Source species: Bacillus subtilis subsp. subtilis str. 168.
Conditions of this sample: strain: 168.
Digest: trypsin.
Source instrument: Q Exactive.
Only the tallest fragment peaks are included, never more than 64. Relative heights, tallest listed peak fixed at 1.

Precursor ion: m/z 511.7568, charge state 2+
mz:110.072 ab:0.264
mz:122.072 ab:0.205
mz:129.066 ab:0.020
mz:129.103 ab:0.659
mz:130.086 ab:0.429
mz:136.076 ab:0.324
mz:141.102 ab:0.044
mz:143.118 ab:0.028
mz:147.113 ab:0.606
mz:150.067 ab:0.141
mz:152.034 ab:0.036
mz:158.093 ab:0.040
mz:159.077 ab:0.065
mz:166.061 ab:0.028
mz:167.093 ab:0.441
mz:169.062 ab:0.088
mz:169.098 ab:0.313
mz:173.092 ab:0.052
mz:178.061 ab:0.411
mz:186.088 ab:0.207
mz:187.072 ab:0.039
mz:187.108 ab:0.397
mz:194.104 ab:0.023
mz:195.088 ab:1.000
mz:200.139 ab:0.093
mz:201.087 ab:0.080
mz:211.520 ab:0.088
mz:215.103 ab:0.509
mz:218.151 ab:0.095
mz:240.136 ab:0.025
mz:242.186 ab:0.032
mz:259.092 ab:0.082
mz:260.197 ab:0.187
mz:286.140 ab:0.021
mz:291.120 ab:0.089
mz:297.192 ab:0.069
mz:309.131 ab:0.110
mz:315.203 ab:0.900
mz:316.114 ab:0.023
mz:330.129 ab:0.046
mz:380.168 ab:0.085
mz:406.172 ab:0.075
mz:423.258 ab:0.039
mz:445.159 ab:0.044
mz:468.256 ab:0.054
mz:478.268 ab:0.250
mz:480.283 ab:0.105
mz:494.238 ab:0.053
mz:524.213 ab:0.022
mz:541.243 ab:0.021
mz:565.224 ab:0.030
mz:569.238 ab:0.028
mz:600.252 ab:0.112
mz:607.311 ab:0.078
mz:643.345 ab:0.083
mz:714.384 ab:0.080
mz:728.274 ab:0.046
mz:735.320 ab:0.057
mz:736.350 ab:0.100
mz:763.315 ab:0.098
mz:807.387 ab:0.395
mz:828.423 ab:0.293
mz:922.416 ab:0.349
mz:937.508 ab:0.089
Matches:
#1 GHNAYGYLK | 0.99
Calculated mass: 1021.4981 Da
Precursor mass error: +0.9 ppm
Share of listed intensity explained: 47%
Backbone bonds with an ion: 7 of 8
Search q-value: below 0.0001
Measured neutral mass: 1021.499 Da
Residues whose order the peaks leave open: G1-H2
Identified fragments: [(195.09, "b2"), (129.10, "y1-H2O"), (147.11, "y1"), (167.09, "a2"), (130.09, "y1-NH3"), (136.08, "immonium Y"), (828.42, "y7"), (110.07, "immonium H"), (260.20, "y2"), (600.25, "b6"), (309.13, "b3"), (480.28, "y4"), (763.32, "b7"), (291.12, "b3-H2O"), (380.17, "b4"), (643.35, "y5"), (714.38, "y6"), (406.17, "internal NAYG"), (735.32, "a7"), (423.26, "y3"), (242.19, "y2-H2O")]